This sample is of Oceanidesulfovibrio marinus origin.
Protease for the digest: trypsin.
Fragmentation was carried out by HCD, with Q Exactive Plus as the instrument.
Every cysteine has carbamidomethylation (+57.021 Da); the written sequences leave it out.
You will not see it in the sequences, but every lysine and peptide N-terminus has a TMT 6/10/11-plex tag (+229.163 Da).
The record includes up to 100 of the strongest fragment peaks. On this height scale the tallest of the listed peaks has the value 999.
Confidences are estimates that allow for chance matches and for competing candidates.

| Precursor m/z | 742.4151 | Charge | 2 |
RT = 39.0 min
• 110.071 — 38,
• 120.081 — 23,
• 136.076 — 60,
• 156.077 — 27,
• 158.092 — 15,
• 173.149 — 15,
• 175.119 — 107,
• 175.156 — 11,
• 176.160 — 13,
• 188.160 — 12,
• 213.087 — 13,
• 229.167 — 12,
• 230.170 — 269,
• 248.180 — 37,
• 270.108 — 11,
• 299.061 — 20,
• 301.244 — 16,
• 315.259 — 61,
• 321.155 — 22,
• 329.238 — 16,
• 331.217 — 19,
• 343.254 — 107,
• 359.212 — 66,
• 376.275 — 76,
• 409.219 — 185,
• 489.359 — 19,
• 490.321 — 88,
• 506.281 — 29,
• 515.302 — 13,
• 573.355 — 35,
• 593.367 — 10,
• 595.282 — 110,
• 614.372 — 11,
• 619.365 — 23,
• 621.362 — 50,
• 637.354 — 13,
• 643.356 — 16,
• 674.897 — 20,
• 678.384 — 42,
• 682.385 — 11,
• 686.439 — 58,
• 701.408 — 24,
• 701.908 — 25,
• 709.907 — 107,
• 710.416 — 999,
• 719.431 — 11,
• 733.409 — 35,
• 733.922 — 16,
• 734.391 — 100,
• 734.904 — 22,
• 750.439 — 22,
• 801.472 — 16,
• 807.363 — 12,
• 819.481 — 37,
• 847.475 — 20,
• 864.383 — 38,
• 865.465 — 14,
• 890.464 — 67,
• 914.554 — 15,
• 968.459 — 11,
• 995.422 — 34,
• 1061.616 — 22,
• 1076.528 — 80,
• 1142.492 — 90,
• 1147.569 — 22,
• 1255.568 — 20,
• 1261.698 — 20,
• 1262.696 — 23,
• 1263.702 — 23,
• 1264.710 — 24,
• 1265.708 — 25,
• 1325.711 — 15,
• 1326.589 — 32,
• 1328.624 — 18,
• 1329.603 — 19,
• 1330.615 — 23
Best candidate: EFLDIM(+15.99)NK (very likely, 90%)
Mods: oxidation on M6 | Elemental formula: C61[13C]8H112N12[15N]2O19S | Monoisotopic mass: 1482.8158 Da | Mass error: -0.1 ppm | Explained intensity: 51% | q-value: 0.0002 | Protein match: Transcription termination factor Rho (rho, A0A6P1ZIF2) | Protein positions: 425-432 | Taxon: Oceanidesulfovibrio marinus
Identified fragments:
F immonium: 120.081
cleaved tag: 230.170
a1: 331.217
b1: 359.212
y1: 376.275
y2: 490.321
b2: 506.281
y3-CH4SO: 573.355
b3: 619.365
y3: 637.354
y4-CH4SO: 686.439
p-CH4SO++: 710.416
p-H2O++: 733.409
b4: 734.391
y4: 750.439
y5-CH4SO: 801.472
a5: 819.481
b5: 847.475
y5: 865.465
y6-CH4SO: 914.554
y7-CH4SO: 1061.616
Further peaks fit a co-eluting peptide: IFMGPDADAYR [z=2] - y1 175.119, y3 409.219, y5 595.282, b3 621.362, b4 678.384, y7 807.363, y8 864.383, b6 890.464, y9 995.422, b8 1076.528, y10 1142.492, b9 1147.569